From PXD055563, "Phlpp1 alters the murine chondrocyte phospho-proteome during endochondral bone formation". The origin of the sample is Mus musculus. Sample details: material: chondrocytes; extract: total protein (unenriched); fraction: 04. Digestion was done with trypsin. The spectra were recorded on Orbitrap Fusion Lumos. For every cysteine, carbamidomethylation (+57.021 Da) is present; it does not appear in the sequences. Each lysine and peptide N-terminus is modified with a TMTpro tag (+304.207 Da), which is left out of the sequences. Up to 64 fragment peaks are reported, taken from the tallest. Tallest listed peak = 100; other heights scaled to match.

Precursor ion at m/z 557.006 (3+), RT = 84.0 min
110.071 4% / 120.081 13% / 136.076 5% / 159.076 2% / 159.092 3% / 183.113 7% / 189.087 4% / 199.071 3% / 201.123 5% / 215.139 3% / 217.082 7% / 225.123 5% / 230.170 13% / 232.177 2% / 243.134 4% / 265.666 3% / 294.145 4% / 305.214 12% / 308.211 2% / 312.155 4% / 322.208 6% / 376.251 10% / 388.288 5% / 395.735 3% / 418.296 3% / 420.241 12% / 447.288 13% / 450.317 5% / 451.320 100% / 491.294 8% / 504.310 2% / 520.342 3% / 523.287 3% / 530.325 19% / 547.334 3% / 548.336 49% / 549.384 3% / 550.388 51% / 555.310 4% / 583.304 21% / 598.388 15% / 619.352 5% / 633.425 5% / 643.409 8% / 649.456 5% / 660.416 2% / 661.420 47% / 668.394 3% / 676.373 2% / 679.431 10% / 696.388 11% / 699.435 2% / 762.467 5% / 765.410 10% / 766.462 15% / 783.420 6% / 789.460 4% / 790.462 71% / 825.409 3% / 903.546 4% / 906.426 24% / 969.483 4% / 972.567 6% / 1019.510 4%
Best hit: AATLELSEVK (secure, 99%)
Modifications: only the fixed ones
Elemental formula: C62[13C]14H131N13[15N]4O23
Monoisotopic mass: 1667.9955 Da
Share of listed intensity explained: 67%
Stretches of unproven order: none
Explained peaks: y_1 (451.32), y_2 (550.39), y_3 (679.43), y_4 (766.46), b_1 (376.25), b_2 (447.29), b_3 (548.34), b_4 (661.42), b_5 (790.46), b_6 (903.55), b_3-H2O (530.33), b_4-H2O (643.41), b_7-H2O (972.57), a_3 (520.34), a_4 (633.43), a_5 (762.47), internal LS-H2O (183.11), internal SE-CO (189.09), internal SE-H2O (199.07), internal LS (201.12), internal TL (215.14), internal SE (217.08), internal LE-H2O (225.12), internal LE (243.13), whole tag (305.21)
Probable co-eluting peptide: DYLSADTFK, 3+, precursor 556.64. Ions: b_2 (583.30), y_2 (598.39), b_3 (696.39), y_3 (699.44), b_4 (783.42), b_6 (969.48)